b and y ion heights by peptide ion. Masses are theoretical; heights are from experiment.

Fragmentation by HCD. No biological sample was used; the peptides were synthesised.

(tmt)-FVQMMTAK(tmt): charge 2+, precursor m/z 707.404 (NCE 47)
(376.276 | 0.40) "y1"
(377.239 | 1.00) "b1"
(447.313 | 0.23) "y2"
(476.307 | 0.44) "b2"
(548.361 | 0.15) "y3"
(604.366 | 0.54) "b3"
(679.401 | 0.09) "y4"
(735.406 | 0.17) "b4"
(810.442 | 0.06) "y5"
(866.447 | 0.05) "b5"
(938.500 | 0.02) "y6"
(967.494 | 0.02) "b6"
(1037.568 | 0.01) "y7"

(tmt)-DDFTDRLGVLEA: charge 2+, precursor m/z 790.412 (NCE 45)
(219.098 | 0.05) "y2"
(332.182 | 0.05) "y3"
(345.197 | 0.56) "b1"
(460.224 | 1.00) "b2"
(490.238 | 0.17) "b6++"
(575.291 | 0.16) "b8++"
(607.292 | 0.35) "b3"
(624.825 | 0.05) "b9++"
(681.367 | 0.06) "b10++"
(708.340 | 0.31) "b4"
(757.457 | 0.52) "y7"
(823.367 | 0.60) "b5"
(872.484 | 0.07) "y8"
(973.531 | 0.09) "y9"
(1120.600 | 0.26) "y10"
(1235.627 | 0.14) "y11"

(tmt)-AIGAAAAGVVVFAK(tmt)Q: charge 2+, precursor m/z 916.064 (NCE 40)
(147.076 | 0.07) "y1"
(301.207 | 1.00) "b1"
(414.291 | 0.42) "b2"
(471.313 | 0.40) "b3"
(504.334 | 0.25) "y2"
(542.350 | 0.56) "b4"
(575.371 | 0.28) "y3"
(613.387 | 0.51) "b5"
(684.424 | 0.50) "b6"
(722.440 | 0.29) "y4"
(755.461 | 0.26) "b7"
(812.483 | 0.47) "b8"
(821.508 | 0.17) "y5"
(911.551 | 0.34) "b9"
(920.577 | 0.11) "y6"
(1010.620 | 0.21) "b10"
(1019.645 | 0.03) "y7"
(1076.667 | 0.08) "y8"
(1109.688 | 0.12) "b11"
(1147.704 | 0.06) "y9"
(1256.756 | 0.03) "b12"
(1289.778 | 0.03) "y11"

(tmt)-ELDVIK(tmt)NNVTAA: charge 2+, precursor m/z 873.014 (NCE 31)
(262.140 | 0.02) "y3"
(359.213 | 0.25) "b1"
(472.297 | 0.13) "b2"
(578.871 | 0.19) "b6++"
(587.324 | 0.49) "b3"
(635.892 | 0.20) "b7++"
(686.392 | 0.15) "b4"
(692.914 | 0.75) "b8++"
(693.911 | 0.03) "y11++"
(742.448 | 1.00) "b9++"
(792.972 | 0.82) "b10++"
(799.476 | 0.13) "b5"
(828.490 | 0.63) "b11++"
(946.552 | 0.14) "y7"
(1059.636 | 0.08) "y8"
(1156.734 | 0.03) "b6"
(1158.704 | 0.18) "y9"
(1273.731 | 0.05) "y10"
(1386.815 | 0.06) "y11"